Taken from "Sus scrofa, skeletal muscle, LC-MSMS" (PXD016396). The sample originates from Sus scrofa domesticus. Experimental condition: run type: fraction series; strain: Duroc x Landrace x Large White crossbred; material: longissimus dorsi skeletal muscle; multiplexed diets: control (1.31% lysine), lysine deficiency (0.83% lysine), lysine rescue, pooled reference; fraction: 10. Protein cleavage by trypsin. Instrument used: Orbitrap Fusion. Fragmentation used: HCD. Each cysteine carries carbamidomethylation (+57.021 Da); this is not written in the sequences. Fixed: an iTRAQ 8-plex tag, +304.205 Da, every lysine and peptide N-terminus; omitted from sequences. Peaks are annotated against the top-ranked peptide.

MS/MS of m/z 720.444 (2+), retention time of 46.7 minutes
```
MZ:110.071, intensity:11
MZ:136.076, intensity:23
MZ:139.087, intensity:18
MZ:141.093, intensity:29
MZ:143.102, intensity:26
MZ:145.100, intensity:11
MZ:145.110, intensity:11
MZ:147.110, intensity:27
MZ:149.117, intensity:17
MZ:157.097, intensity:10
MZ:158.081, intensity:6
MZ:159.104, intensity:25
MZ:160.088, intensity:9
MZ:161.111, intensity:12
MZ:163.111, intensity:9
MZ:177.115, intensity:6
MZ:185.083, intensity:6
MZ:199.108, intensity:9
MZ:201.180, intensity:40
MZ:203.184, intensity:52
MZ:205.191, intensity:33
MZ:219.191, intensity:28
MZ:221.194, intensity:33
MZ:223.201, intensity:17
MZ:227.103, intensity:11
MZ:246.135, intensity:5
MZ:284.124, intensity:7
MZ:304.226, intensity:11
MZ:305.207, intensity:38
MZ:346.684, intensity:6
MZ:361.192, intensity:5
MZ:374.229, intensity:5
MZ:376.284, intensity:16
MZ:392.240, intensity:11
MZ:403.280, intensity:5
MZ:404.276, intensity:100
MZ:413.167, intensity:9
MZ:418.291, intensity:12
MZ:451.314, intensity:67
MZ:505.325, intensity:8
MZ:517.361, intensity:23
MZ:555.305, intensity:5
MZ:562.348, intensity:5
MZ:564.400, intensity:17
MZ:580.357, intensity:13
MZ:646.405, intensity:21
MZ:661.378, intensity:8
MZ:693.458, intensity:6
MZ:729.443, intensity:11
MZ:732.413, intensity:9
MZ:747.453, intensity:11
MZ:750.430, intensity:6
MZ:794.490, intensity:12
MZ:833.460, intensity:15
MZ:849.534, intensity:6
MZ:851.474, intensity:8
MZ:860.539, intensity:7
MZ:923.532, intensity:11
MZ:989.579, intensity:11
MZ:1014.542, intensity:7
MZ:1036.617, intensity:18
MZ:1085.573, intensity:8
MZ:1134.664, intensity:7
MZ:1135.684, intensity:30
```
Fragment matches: b1+ (418.291), y1+ (451.314), b2+ (517.361), y2-H2O+ (562.348), y2+ (580.357), b3+ (646.405), b4-H2O+ (729.443), b4+ (747.453), y4+ (794.490), b5+ (860.539), y5+ (923.532), b6+ (989.579)
Top hit: LVETLEK
Est. probability: 98%
Monoisotopic mass: 1438.8857 Da | Backbone bonds with an ion: 6 of 6 | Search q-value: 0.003 | Protein: mitogen-activated protein kinase kinase kinase (MAP3K5, A0A0B8RZE0) | Residues whose order the peaks leave open: none